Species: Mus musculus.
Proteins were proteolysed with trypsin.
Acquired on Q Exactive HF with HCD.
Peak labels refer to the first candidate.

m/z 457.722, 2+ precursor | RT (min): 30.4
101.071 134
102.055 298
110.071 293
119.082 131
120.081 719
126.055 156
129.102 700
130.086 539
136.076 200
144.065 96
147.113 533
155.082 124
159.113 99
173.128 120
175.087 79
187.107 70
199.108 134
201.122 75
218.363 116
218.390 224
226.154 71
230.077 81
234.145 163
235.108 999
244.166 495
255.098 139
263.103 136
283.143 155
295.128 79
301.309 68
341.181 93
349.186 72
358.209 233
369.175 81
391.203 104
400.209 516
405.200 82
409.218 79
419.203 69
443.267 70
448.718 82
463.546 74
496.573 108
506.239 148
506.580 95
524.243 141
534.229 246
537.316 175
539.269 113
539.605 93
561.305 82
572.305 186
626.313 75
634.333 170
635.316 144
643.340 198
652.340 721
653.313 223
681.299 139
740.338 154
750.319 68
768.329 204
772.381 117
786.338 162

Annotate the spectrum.
imm. F 120.08
y1-H2O 129.10
y1-NH3 130.09
y1 147.11
y2 234.15
a2 235.11
b2 263.10
y6-H2O++ 391.20
y6++ 400.21
int. FDR 419.20
prec-H2O++ 448.72
a4 506.24
b4 534.23
y4 537.32
y5-H2O 634.33
y5-NH3 635.32
y5 652.34
b5 681.30
a6 740.34
b6-H2O 750.32
b6 768.33

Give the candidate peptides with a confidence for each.
1. DFDRFSK	99%